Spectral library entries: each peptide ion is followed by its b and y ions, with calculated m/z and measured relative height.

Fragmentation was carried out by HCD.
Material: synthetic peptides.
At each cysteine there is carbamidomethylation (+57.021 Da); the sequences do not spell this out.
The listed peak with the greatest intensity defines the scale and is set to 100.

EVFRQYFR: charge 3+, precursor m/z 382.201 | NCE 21
161.597 | 1 <y2++>
175.119 | 5 <y1>
229.118 | 2 <b2>
243.129 | 2 <y3++>
307.158 | 1 <y4++>
322.187 | 33 <y2>
385.209 | 74 <y5++>
458.743 | 100 <y6++>
485.251 | 18 <y3>
508.277 | 7 <y7++>
613.309 | 9 <y4>
660.346 | 1 <b5>

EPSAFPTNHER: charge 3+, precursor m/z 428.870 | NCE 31
175.119 | 9 <y1>
221.114 | 2 <y3++>
227.103 | 1 <b2>
304.162 | 5 <y2>
328.659 | 7 <y5++>
377.186 | 100 <y6++>
385.172 | 1 <b4>
441.220 | 9 <y3>
450.720 | 24 <y7++>
486.238 | 2 <y8++>
529.754 | 3 <y9++>
555.263 | 19 <y4>
656.311 | 35 <y5>
753.364 | 52 <y6>
900.432 | 3 <y7>
971.469 | 1 <y8>

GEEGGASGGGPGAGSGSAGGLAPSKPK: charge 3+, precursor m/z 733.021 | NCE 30
147.113 | 13 <y1>
187.071 | 78 <b2>
244.166 | 43 <y2>
316.114 | 18 <b3>
430.157 | 11 <b5>
501.194 | 10 <b6>
556.345 | 62 <y5>
627.382 | 30 <y6>
719.886 | 46 <y17++>
748.397 | 24 <y18++>
776.908 | 25 <y19++>
805.418 | 77 <y20++>
848.934 | 100 <y21++>
854.509 | 37 <y9>
884.453 | 29 <y22++>
912.964 | 27 <y23++>
925.547 | 12 <y10>
941.474 | 68 <y24++>
1005.996 | 21 <y25++>
1213.654 | 23 <y14>

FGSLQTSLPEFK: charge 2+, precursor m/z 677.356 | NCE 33
147.113 | 40 <y1>
205.097 | 28 <b2>
292.129 | 39 <b3>
294.181 | 26 <y2>
520.277 | 100 <y4>
533.272 | 7 <b5>
633.361 | 15 <y5>
720.393 | 22 <y6>
821.440 | 59 <y7>
931.488 | 11 <b9>
949.499 | 25 <y8>
1062.583 | 11 <y9>
1149.615 | 8 <y10>
1206.636 | 8 <y11>

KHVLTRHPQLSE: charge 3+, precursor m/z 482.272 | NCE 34
148.060 | 67 <y1>
235.092 | 77 <y2>
239.660 | 1 <b4++>
266.161 | 12 <b2>
348.177 | 5 <y3>
365.230 | 7 <b3>
368.235 | 3 <b6++>
436.764 | 34 <b7++>
478.314 | 2 <b4>
484.251 | 1 <y8++>
549.320 | 100 <b9++>
573.288 | 11 <y5>
579.361 | 2 <b5>
590.328 | 9 <y10++>
605.862 | 37 <b10++>
649.378 | 17 <b11++>
658.857 | 22 <y11++>
710.347 | 1 <y6>
735.462 | 3 <b6>
866.448 | 1 <y7>
872.521 | 7 <b7>
967.496 | 1 <y8>
1080.580 | 5 <y9>
1179.648 | 1 <y10>

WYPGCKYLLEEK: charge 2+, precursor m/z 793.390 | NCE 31
147.113 | 5 <y1>
276.155 | 8 <y2>
350.150 | 6 <b2>
405.198 | 3 <y3>
518.282 | 4 <y4>
541.781 | 2 <y8++>
570.292 | 4 <y9++>
618.818 | 100 <y10++>
631.366 | 4 <y5>
700.350 | 10 <y11++>
794.429 | 6 <y6>
922.524 | 3 <y7>
955.413 | 1 <b7>
1068.497 | 1 <b8>
1082.555 | 2 <y8>
1139.577 | 6 <y9>
1181.581 | 1 <b9>
1236.629 | 40 <y10>
1310.624 | 1 <b10>
1399.693 | 1 <y11>
1439.666 | 1 <b11>

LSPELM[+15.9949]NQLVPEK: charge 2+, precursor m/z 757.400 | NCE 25
147.113 | 2 <y1>
201.123 | 2 <b2>
276.155 | 1 <y2>
373.208 | 51 <y3>
427.219 | 1 <b4>
472.277 | 4 <y4>
540.303 | 1 <b5>
544.294 | 1 <y9++>
585.361 | 1 <y5>
608.816 | 1 <y10++>
657.342 | 100 <y11++>
687.338 | 1 <b6>
700.858 | 6 <y12++>
713.419 | 1 <y6>
801.381 | 1 <b7>
827.462 | 2 <y7>
929.440 | 1 <b8>
974.498 | 3 <y8>
1042.524 | 2 <b9>
1087.582 | 4 <y9>
1141.592 | 11 <b10>
1216.624 | 1 <y10>
1238.645 | 1 <b11>
1313.677 | 4 <y11>
1367.688 | 1 <b12>
1400.709 | 1 <y12>

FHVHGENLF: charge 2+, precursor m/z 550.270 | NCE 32
166.086 | 35 <y1>
261.135 | 1 <b4++>
279.170 | 10 <y2>
285.135 | 23 <b2>
289.645 | 2 <b5++>
354.167 | 16 <b6++>
384.203 | 13 <b3>
411.188 | 100 <b7++>
467.730 | 20 <b8++>
476.735 | 1 <y8++>
521.262 | 15 <b4>
522.256 | 4 <y4>
578.283 | 3 <b5>
579.277 | 2 <y5>
707.326 | 16 <b6>
716.336 | 2 <y6>
815.405 | 4 <y7>
821.369 | 84 <b7>
934.453 | 17 <b8>
952.464 | 2 <y8>

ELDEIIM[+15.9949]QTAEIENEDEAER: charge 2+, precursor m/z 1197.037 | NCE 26
175.119 | 17 <y1>
243.134 | 2 <b2>
304.162 | 14 <y2>
358.161 | 17 <b3>
375.199 | 20 <y3>
487.203 | 32 <b4>
504.241 | 11 <y4>
600.288 | 50 <b5>
619.268 | 22 <y5>
713.372 | 26 <b6>
748.311 | 14 <y6>
840.854 | 4 <y14++>
860.407 | 23 <b7>
862.354 | 46 <y7>
897.397 | 9 <y15++>
953.939 | 4 <y16++>
988.466 | 17 <b8>
991.396 | 100 <y8>
1089.513 | 20 <b9>
1104.480 | 50 <y9>
1160.550 | 8 <b10>
1233.523 | 54 <y10>
1289.593 | 25 <b11>
1304.560 | 55 <y11>
1402.677 | 11 <b12>
1405.608 | 42 <y12>
1533.666 | 17 <y13>
1680.702 | 16 <y14>
1793.786 | 7 <y15>